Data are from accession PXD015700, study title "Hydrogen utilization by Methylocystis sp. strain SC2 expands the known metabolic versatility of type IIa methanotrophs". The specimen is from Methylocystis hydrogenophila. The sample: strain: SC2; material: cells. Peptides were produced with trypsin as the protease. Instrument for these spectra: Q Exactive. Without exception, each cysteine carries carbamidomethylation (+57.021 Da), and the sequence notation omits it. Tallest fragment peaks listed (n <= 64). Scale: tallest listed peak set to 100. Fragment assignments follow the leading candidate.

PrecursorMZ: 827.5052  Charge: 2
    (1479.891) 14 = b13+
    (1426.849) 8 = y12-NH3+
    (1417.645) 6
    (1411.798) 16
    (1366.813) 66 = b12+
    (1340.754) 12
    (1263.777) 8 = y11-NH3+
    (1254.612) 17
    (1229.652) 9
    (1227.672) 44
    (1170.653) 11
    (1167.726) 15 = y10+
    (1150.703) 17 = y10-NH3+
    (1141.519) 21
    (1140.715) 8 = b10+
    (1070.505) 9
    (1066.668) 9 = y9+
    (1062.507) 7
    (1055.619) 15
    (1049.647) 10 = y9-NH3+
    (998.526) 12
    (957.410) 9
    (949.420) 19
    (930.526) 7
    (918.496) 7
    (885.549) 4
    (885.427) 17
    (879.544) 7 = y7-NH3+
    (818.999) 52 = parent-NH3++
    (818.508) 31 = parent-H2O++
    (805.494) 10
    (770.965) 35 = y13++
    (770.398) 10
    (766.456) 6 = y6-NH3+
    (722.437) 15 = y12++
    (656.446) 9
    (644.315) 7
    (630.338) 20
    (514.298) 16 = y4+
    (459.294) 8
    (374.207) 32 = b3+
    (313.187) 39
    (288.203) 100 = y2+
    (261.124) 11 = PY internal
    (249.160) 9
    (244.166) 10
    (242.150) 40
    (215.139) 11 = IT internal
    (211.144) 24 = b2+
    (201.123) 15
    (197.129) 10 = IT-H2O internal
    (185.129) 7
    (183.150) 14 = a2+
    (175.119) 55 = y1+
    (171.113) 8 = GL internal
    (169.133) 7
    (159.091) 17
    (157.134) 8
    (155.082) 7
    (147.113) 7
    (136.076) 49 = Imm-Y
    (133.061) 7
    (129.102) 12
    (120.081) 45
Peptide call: LPYITGLIIRPELR
P(correct): 0.99
Molecular formula: C78H132N20O19
Calculated monoisotopic mass: 1652.9978 Da
Mass error: -1.2 ppm
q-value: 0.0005
Neutral mass: 1652.996 Da